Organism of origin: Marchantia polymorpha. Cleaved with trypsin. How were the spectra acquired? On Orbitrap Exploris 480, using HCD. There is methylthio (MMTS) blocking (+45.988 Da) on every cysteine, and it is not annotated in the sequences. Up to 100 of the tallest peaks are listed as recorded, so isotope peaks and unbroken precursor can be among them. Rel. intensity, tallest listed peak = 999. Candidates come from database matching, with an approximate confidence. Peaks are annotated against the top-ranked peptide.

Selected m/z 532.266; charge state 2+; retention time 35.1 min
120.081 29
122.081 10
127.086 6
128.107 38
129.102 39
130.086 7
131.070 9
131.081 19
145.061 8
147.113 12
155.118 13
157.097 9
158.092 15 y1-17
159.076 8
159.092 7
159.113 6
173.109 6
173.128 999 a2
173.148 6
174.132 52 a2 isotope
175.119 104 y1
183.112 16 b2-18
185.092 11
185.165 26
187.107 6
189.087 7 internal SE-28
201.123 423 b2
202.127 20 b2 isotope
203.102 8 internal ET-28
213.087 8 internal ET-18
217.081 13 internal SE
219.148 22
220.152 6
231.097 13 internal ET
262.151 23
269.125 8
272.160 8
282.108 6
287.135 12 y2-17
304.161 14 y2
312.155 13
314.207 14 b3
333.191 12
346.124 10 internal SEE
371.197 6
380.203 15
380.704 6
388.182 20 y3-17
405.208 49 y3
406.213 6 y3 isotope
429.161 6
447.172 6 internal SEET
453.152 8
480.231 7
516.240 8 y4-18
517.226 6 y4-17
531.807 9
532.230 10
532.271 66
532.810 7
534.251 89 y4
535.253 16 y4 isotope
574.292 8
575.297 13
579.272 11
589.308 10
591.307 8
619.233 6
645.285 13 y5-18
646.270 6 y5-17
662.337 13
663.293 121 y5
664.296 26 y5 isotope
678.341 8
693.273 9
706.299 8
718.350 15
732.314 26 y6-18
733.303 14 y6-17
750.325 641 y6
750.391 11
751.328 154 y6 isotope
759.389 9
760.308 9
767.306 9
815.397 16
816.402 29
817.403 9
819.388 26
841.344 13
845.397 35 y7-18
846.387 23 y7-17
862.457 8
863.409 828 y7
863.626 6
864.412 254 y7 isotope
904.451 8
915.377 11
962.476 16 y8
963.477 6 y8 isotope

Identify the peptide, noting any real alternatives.
TVISEETER
Chance of being right: 0.99

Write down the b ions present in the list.
b2 and b3.

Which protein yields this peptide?
Uncharacterized protein (Mp_6g00580, A0AAF6BM42), residues 678 to 686; number of other genes with the same peptide: 1.

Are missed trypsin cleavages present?
The peptide contains none.